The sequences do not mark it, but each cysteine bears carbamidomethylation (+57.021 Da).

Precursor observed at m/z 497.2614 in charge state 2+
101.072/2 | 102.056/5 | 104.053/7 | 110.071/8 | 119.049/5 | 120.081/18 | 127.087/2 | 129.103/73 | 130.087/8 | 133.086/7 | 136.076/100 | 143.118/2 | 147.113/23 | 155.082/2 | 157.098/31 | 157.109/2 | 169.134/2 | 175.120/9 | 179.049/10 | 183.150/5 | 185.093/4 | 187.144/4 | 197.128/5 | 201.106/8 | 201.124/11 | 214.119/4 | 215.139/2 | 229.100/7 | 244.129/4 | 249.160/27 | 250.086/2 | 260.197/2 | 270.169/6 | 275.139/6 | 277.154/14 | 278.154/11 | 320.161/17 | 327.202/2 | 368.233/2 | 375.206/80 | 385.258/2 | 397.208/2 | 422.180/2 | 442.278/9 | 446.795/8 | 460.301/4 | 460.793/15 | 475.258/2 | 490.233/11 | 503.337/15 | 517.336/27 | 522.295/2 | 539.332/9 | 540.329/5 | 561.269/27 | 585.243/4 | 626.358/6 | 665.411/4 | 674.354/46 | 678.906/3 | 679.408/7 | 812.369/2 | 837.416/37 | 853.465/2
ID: (+43.01)-LYLADPMK
Assignment confidence: very strong
Could also be: none found
Modifications: carbamylation on the N-terminus
Formula: C45H72N10O13S
Calculated monoisotopic mass: 992.5001 Da
Explained intensity: 67%
Cleavages seen: 7 of 7
Protein match: Signal recognition particle 9 kDa protein (SRP9, P49458)
Order taken from the database: none
Peak identities: y1 at 147.11, y2 at 278.15, y3 at 375.21, y4 at 490.23, y5 at 561.27, y6 at 674.35, y7 at 837.42, b1 at 157.10, b2 at 320.16, y1-NH3 at 130.09, a1 at 129.10, PM-CO internal at 201.11, PM internal at 229.10, YL-CO internal at 249.16, YL internal at 277.15, LADP internal at 397.21, imm. M at 104.05, imm. Y at 136.08

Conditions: Taxon: Homo sapiens. Conditions of this sample: material: cell line; strain: TOV112D. The protease used was trypsin. Dissociation method: HCD.